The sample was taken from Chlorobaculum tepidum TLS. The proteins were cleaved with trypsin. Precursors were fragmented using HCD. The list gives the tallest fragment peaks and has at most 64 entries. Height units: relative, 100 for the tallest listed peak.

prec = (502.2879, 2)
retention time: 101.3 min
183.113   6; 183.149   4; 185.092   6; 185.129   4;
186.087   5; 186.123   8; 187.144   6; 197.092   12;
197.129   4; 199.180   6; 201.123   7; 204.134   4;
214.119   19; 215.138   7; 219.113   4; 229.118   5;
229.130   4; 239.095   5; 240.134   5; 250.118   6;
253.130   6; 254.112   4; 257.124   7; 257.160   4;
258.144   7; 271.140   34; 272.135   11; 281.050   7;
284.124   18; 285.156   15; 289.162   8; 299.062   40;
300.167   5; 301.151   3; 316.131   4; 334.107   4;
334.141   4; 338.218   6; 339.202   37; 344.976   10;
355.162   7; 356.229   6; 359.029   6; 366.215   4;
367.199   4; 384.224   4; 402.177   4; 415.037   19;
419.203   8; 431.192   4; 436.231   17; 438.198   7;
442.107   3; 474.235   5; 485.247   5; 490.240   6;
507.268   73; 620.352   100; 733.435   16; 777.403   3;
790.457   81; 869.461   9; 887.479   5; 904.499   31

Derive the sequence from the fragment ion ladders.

For the precursor at m/z 502.2879 in charge state 2+, the neutral mass is 1002.561 Da.

Reading the y ions from the C-terminus, with water plus a proton (19.018) as the start:
y2 289.162: +270.144 = a gap, perhaps N + R
y3 436.231: +147.069 = F
y4 507.268: +71.037 = A
y5 620.352: +113.084 = L/I
y6 733.435: +113.083 = L/I
y7 790.457: +57.022 = G
y8 904.499: +114.042 = N
Difference between MH+ and the last y ion: 99.07 = V

Beginning at a proton (1.007), read the b ions from the N-terminus:
b2 214.119: +213.112 = a gap, perhaps G + R, or N + V
b3 271.140: +57.021 = G
b4 384.224: +113.084 = L/I

So far the sequence reads VNGLLAF<270.144>, with masses in place of the unread parts. Each L may be isoleucine.

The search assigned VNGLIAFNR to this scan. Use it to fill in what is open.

270.144 Da is NR, whose residues add up to 270.144.
The whole peptide comes to 1002.561 Da, against 1002.561 measured.

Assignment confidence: 99%
Fragment ions:
* 620.352 = y5
* 790.457 = y7
* 507.268 = y4
* 271.140 = b3
* 904.499 = y8
* 214.119 = b2
* 436.231 = y3
* 733.435 = y6
* 285.156 = internal-NGL
* 197.092 = b2-NH3
* 272.135 = y2-NH3
* 186.123 = a2
* 289.162 = y2
* 419.203 = y3-NH3
* 253.130 = b3-H2O
* 490.240 = y4-NH3
* 356.229 = a4
* 887.479 = y8-NH3
* 185.129 = internal-IA
* 367.199 = b4-NH3
* 366.215 = b4-H2O
* 384.224 = b4
* 219.113 = internal-AF
* 254.112 = b3-NH3